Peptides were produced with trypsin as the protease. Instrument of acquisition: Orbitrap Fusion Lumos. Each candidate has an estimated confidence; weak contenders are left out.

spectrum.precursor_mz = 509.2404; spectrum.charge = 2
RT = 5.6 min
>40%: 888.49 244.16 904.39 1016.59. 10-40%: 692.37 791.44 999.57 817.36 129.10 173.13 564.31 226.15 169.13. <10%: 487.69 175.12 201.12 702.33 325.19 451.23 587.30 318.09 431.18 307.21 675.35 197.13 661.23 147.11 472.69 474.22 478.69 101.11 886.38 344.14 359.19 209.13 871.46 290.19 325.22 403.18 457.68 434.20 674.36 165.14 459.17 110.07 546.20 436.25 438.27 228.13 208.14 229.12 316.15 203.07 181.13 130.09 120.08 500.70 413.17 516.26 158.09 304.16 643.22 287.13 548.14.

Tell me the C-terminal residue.
K, lysine.

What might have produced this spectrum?
ISDDIDDPK [0.99]

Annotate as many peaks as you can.
- 147.11: y1
- 244.16: y2
- 359.19: y3
- 474.22: y4
- 587.30: y5
- 702.33: y6
- 817.36: y7
- 904.39: y8
- 201.12: b2
- 316.15: b3
- 431.18: b4
- 129.10: y1-H2O
- 130.09: y1-NH3
- 886.38: y8-H2O
- 413.17: b4-H2O
- 173.13: a2
- 403.18: a4
- 318.09: internal SDD
- 344.14: internal DDI
- 459.17: internal DDID
- 101.11: immonium K
Probable co-eluting peptide: KPVQIFER [z=2] - y1 175.12, b2 226.15, y2 304.16, b3 325.22, y3 451.23, y4 564.31, y5 692.37, y6 791.44, y7 888.49